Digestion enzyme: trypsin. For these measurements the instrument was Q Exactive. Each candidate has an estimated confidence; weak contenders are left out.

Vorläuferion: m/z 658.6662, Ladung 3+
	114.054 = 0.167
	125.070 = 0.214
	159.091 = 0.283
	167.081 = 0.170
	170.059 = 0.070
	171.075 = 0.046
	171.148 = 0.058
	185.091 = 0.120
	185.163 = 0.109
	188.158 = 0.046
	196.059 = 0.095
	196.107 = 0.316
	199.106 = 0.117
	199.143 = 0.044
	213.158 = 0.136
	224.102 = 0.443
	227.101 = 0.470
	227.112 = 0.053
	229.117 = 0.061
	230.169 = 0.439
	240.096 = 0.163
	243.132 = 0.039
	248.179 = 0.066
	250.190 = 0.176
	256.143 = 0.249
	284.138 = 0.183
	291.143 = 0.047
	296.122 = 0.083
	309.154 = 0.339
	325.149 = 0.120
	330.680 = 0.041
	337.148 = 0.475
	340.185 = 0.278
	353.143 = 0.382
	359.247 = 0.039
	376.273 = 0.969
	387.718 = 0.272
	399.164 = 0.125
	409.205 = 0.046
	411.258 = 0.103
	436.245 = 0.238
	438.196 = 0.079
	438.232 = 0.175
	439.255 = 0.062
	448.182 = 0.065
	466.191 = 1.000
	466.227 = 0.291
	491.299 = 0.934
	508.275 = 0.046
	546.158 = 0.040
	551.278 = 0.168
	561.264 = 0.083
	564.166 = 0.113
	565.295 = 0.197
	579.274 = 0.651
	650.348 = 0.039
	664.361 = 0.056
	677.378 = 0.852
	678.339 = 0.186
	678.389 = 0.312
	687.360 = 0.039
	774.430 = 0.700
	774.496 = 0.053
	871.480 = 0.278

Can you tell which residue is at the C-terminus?
It is lysine (K).

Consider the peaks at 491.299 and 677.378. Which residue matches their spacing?
The gap is 186.079, which matches tryptophan (W), residue mass 186.079.

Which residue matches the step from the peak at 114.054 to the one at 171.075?
Observed 57.021, residue mass 57.021, matched to glycine (G).

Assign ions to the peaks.
y1 (376.27) | y2 (491.30) | y3 (677.38) | y4 (774.43) | y4++ (387.72) | y5 (871.48) | y5++ (436.25) | b1 (114.05) | b2 (171.08) | b5 (564.17) | y1-NH3 (359.25) | y3-NH3++ (330.68) | b3-H3PO4 (240.10) | b4-H3PO4 (337.15) | b5-H3PO4 (466.19) | b5-H2O (546.16) | b6-H3PO4 (579.27) | b7-H3PO4 (678.34) | int(VV-CO) (171.15) | int(LV-CO) (185.16) | int(PE-CO) (199.11) | int(VV) (199.14) | int(LV) (213.16) | int(PE) (227.10) | int(LD) (229.12) | int(EL) (243.13) | int(PW-CO) (256.14) | int(PW) (284.14) | int(PEL) (340.19) | int(PWD) (399.16) | int(PELV) (439.26) | W immonium (159.09) | tag ion (230.17)

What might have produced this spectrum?
(+42.01)-AGS(+79.97)PELVVLDPPWDK(+229.16)
Probability: 0.99
Also possible: n/a

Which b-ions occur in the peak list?
b1, b2 and b5.